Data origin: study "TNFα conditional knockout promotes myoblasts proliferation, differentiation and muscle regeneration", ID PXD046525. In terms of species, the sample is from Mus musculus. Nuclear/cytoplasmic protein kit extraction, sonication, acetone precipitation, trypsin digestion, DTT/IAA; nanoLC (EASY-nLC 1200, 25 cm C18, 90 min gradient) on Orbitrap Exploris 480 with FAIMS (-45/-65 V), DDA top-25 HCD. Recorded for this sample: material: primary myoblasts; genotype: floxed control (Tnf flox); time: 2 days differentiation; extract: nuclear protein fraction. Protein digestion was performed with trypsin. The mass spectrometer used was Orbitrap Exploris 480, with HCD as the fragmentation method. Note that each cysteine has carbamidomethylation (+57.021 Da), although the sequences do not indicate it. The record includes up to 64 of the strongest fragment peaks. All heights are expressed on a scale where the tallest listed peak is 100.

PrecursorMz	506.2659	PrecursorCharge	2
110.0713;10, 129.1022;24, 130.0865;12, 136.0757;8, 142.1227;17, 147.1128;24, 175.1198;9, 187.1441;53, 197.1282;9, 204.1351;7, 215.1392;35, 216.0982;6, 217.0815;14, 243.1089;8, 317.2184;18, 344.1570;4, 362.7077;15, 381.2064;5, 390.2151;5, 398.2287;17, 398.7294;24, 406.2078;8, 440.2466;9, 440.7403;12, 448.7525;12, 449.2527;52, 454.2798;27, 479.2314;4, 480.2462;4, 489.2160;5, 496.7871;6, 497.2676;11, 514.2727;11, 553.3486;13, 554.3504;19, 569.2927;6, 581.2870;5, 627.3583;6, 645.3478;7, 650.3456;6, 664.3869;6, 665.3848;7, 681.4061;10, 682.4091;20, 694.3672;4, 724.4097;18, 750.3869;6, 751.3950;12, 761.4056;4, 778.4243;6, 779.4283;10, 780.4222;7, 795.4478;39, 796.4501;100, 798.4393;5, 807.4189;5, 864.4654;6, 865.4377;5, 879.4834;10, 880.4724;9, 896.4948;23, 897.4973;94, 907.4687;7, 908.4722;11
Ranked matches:
- TDAPIHTTR	50%
- TDAPLHTTR	50%
Explained peaks, taking the likeliest candidate:
110.0713;10 = imm(H), 129.1022;24 = none, 130.0865;12 = none, 136.0757;8 = none, 142.1227;17 = none, 147.1128;24 = none, 175.1198;9 = y1, 187.1441;53 = none, 197.1282;9 = none, 204.1351;7 = none, 215.1392;35 = none, 216.0982;6 = none, 217.0815;14 = b2, 243.1089;8 = none, 317.2184;18 = none, 344.1570;4 = none, 362.7077;15 = y6++, 381.2064;5 = none, 390.2151;5 = none, 398.2287;17 = y7++, 398.7294;24 = none, 406.2078;8 = none, 440.2466;9 = none, 440.7403;12 = none, 448.7525;12 = none, 449.2527;52 = none, 454.2798;27 = none, 479.2314;4 = none, 480.2462;4 = b5-H2O, 489.2160;5 = none, 496.7871;6 = none, 497.2676;11 = none, 514.2727;11 = y4, 553.3486;13 = none, 554.3504;19 = none, 569.2927;6 = none, 581.2870;5 = none, 627.3583;6 = y5, 645.3478;7 = none, 650.3456;6 = none, 664.3869;6 = none, 665.3848;7 = none, 681.4061;10 = none, 682.4091;20 = none, 694.3672;4 = none, 724.4097;18 = y6, 750.3869;6 = none, 751.3950;12 = none, 761.4056;4 = none, 778.4243;6 = y7-NH3, 779.4283;10 = none, 780.4222;7 = none, 795.4478;39 = y7, 796.4501;100 = none, 798.4393;5 = none, 807.4189;5 = none, 864.4654;6 = none, 865.4377;5 = none, 879.4834;10 = none, 880.4724;9 = none, 896.4948;23 = none, 897.4973;94 = none, 907.4687;7 = none, 908.4722;11 = none